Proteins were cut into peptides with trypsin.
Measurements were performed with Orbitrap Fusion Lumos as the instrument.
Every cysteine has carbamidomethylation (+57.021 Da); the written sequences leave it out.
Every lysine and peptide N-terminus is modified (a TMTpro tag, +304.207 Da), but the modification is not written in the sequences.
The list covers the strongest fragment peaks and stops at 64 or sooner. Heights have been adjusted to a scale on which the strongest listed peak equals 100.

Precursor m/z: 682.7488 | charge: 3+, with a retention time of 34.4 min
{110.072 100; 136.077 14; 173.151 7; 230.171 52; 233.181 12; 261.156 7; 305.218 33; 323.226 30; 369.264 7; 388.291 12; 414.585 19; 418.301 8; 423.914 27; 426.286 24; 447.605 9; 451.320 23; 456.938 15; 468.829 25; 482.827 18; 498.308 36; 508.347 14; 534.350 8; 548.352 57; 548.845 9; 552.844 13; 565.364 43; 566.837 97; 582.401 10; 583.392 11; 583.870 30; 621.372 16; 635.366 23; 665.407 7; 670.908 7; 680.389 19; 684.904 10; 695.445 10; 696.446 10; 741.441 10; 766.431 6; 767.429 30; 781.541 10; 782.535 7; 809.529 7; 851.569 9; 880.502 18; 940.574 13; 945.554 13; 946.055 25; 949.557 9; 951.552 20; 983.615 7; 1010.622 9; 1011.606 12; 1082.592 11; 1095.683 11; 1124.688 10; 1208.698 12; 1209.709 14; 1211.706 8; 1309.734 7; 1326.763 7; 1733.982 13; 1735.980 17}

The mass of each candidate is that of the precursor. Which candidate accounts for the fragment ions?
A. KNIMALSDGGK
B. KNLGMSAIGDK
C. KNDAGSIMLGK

The answer is A, KNIMALSDGGK. Ion types: b and y; matched: 17 for A, 7 for B and 6 for C.

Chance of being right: 0.99
Assignments:
305.218,cleaved tag
369.264,b1++
426.286,b2++
451.320,y1+
482.827,b3++
508.347,y2+
548.352,b4++
565.364,y3+
583.870,b5++
680.389,y4+
741.441,b8++
767.429,y5+
851.569,b2+
880.502,y6+
951.552,y7+
1082.592,y8+
1095.683,b4+
1309.734,y10+